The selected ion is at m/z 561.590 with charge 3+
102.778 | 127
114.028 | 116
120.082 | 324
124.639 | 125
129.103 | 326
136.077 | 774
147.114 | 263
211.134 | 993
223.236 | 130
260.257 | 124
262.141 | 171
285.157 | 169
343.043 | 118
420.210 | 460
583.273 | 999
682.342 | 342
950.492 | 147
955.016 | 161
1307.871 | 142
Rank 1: MFM(+15.99)AYGVNAVYGTDK
Confidence: possible
Could also be: M(+15.99)FMAYGVNAVYGTDK - unlikely
The peaks do not settle the modification site.
Source protein: NAD-dependent malic enzyme 1 (mleA, P54572)
Neutral mass: 1681.748 Da
Ions assigned under the best match: y5 = 583.273, Y immonium = 136.077, y4 = 420.210, y6 = 682.342, y1-H2O = 129.103, F immonium = 120.082, y1 = 147.114, y2 = 262.141, internal-VNA = 285.157

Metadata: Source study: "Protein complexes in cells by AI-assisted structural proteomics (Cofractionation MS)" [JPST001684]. Sample origin: Bacillus subtilis subsp. subtilis str. 168. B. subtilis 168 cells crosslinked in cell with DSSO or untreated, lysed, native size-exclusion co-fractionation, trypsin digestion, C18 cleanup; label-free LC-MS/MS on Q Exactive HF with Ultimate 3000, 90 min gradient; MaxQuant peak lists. The digest was prepared with trypsin.